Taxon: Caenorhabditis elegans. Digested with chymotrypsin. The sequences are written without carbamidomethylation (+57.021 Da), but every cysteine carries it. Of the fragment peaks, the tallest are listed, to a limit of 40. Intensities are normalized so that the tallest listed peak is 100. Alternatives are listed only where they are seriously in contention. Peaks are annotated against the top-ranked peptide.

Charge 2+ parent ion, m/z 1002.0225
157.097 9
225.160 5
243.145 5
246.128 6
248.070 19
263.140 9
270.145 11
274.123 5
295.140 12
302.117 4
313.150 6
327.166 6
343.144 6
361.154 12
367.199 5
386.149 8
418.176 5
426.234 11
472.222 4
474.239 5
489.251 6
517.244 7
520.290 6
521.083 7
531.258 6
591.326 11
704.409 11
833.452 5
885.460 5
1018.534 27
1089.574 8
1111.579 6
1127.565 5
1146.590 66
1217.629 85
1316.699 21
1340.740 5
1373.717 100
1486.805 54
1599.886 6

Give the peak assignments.
263.140	y2 +PF
520.290	y4 +TR
591.326	y5 +A
704.409	y6 +I
833.452	y7 +E
1018.534	y9 +GQ
1089.574	y10 +A
1146.590	y11 +G
1217.629	y12 +A
1316.699	y13 +V
1373.717	y14 +G
1486.805	y15 +I
1599.886	y16 +I
157.097	b2 +GV
517.244	b5 +SCI
386.149	b4-18
489.251	a5
246.128	internal CI-28
248.070	internal SC
274.123	internal CI
343.144	internal SCI-18
361.154	internal SCI
474.239	internal SCII

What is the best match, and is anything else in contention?
1) GVSCIIGVAGAGQEIATRPF, probability 99%

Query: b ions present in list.
b2 and b5.